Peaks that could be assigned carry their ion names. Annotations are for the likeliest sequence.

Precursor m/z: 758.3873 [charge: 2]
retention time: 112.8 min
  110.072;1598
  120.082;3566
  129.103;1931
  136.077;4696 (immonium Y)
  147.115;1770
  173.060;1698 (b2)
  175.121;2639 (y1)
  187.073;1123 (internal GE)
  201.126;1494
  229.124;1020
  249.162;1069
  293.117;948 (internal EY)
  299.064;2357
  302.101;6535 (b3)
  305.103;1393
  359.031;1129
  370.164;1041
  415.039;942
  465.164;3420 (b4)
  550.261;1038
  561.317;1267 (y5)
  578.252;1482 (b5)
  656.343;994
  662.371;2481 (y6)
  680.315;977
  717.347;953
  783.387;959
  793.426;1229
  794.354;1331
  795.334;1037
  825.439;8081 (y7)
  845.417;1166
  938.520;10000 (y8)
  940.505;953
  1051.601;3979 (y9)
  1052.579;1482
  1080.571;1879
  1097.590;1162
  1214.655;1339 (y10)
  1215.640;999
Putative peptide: DGEYIIYTAMALR
Posterior probability: 99%
Error: +10.6 ppm; Backbone bonds with an ion: 8 of 12; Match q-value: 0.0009; Peptide ends: one end was not made by the enzyme; Stretches of unproven order: D1-G2, A9-L12

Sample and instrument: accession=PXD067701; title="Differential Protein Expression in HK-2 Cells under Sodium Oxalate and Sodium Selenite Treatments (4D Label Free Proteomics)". Taxonomy: Homo sapiens. Sample conditions: strain: HK-2; material: cells. Peptides were generated by digestion with trypsin. Acquisition details: instrument Q Exactive, fragmentation HCD.